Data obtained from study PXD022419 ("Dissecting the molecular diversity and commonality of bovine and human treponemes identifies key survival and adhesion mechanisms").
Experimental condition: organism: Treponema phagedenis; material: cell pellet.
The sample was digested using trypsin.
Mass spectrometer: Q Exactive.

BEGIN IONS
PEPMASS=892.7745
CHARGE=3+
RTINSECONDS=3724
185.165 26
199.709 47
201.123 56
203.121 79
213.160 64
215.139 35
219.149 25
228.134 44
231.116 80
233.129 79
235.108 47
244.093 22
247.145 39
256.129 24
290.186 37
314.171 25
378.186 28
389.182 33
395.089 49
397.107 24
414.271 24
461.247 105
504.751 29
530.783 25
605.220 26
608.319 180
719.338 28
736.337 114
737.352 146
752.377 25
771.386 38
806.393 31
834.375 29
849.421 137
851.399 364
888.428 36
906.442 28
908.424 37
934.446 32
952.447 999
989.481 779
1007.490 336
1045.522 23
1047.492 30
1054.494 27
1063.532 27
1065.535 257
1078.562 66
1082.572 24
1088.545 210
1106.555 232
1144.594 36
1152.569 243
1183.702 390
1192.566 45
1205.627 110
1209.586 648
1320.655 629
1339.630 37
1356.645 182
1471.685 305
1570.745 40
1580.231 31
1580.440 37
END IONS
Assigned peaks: y8+ (952.45) | b10-H2O+ (989.48) | y11+ (1209.59) | b13+ (1320.66) | y7+ (851.40) | b10+ (1007.49) | y13+ (1471.69) | y9+ (1065.54) | y10+ (1152.57) | b11+ (1106.56) | b11-H2O+ (1088.55) | y12+ (1356.65) | y5+ (608.32) | y6+ (737.35) | b8+ (849.42) | b7+ (736.34) | b12+ (1205.63) | y4+ (461.25) | a11+ (1078.56) | int. TV (201.12) | y11-NH3+ (1192.57) | a3+ (228.13) | y14+ (1570.75) | y12-NH3+ (1339.63) | b9-H2O+ (888.43) | int. IT (215.14) | y8-H2O+ (934.45) | b16++ (806.39) | y7-NH3+ (834.38) | b9+ (906.44) | int. VVD (314.17) | b3+ (256.13) | int. NE (244.09)
Assignment: PGTSQHQLGTVVDFGSITNEFANTR [98%]
Calculated mass: 2675.2940 Da
Backbone bonds with an ion: 16 of 24
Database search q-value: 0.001